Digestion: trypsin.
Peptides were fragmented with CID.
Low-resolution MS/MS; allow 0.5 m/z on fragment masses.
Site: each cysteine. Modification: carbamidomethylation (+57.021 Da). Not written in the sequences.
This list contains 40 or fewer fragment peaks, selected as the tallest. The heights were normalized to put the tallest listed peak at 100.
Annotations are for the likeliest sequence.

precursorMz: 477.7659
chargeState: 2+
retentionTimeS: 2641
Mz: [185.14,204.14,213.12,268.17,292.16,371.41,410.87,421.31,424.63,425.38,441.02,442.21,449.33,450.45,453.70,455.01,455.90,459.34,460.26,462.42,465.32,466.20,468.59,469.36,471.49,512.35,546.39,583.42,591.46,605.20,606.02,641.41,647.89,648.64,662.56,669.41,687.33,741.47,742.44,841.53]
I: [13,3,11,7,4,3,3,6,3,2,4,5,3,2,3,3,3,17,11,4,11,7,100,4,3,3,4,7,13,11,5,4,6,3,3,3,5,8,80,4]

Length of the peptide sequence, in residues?
8 residues long.

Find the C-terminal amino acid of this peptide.
Lysine [K].

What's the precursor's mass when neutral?
Result 953.517 Da; calc: (m/z − 1.00728) × 2.

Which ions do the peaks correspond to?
{"y2 +LK[Label:13C(6)15N(2)]": 268.17, "y4 +ED": 512.35, "y5 +E": 641.41, "y6 +T": 742.44, "y7 +V": 841.53, "y7^2": 421.31, "b2 +IV": 213.12, "b6": 687.33, "b4-H2O": 425.38, "b6-H2O": 669.41, "a2": 185.14, "parent-H2O^2": 468.59}

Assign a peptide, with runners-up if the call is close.
IVTEEDLK[Label:13C(6)15N(2)] (99%)